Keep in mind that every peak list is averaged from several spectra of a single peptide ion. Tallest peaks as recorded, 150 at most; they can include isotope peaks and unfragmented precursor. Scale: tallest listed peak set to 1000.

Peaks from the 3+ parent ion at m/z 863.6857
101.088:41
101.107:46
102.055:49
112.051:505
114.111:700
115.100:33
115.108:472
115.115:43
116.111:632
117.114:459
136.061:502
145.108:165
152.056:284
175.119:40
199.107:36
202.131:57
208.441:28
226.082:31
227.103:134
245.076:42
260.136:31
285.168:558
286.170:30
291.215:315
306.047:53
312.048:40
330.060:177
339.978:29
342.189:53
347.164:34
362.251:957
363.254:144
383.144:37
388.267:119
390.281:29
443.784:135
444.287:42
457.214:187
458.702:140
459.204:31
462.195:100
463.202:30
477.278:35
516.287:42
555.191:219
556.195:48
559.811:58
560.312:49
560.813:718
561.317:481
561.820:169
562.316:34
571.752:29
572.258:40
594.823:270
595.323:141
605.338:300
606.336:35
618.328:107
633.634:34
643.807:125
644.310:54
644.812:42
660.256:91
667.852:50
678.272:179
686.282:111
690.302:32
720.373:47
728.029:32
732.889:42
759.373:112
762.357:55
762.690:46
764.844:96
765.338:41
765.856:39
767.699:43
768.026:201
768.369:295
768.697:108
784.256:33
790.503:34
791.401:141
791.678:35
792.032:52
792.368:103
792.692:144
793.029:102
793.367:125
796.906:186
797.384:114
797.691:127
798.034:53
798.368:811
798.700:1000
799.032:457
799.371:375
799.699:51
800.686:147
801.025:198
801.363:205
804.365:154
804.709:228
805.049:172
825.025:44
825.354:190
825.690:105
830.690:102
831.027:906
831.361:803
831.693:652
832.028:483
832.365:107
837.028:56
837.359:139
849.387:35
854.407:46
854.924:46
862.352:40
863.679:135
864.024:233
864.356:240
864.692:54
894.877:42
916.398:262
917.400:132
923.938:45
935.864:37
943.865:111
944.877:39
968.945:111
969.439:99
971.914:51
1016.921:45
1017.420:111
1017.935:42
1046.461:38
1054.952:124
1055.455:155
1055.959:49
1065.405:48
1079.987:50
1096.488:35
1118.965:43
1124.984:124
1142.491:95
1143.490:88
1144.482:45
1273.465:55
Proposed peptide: [iTRAQ4plex]-GT[Phospho]GDC[Carbamidomethyl]S[Phospho]DEEVDGK[iTRAQ4plex]ADGADAK[iTRAQ4plex], 0.99
Calculated monoisotopic mass: 2588.0352 Da
Bond coverage: 14 of 19
Organism: Mus musculus
Residues whose order the peaks leave open: G3-D4, C5-S6, G12-K13, G16-A17
Matched peaks: 102.055 -> Imm-E, 114.111 -> tag reporter, 115.108 -> tag reporter, 115.115 -> tag reporter, 116.111 -> tag reporter, 117.114 -> tag reporter, 145.108 -> intact tag, 202.131 -> b1, 285.168 -> b2-H3PO4, 286.170 -> b2-H3PO4 isotope, 291.215 -> y1, 342.189 -> b3-H3PO4, 362.251 -> y2, 363.254 -> y2 isotope, 383.144 -> b2, 457.214 -> b4-H3PO4, 477.278 -> y3, 516.287 -> internal DGK[iTRAQ4plex]A, 555.191 -> b4, 556.195 -> b4 isotope, 560.813 -> y9++, 561.317 -> y9++ isotope, 561.820 -> y9++ 2nd isotope, 562.316 -> y9++ 3rd isotope, 605.338 -> y5, 606.336 -> y5 isotope, 618.328 -> y10++, 667.852 -> y11++, 720.373 -> y6, 791.401 -> y7, 796.906 -> y13++, 831.027 -> prec-H3PO4+++, 831.361 -> prec-H3PO4+++ isotope, 831.693 -> prec-H3PO4+++ 2nd isotope, 832.028 -> prec-H3PO4+++ 3rd isotope, 854.407 -> y14++, 863.679 -> prec+++, 864.024 -> prec+++ isotope, 864.356 -> prec+++ 2nd isotope, 864.692 -> prec+++ 3rd isotope, 943.865 -> b15-H3PO4++, 968.945 -> y16-H3PO4++, 969.439 -> y16-H3PO4++ isotope, 1065.405 -> b18-H3PO4++

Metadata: The sample was obtained from Mus musculus. How were the ions fragmented? By HCD.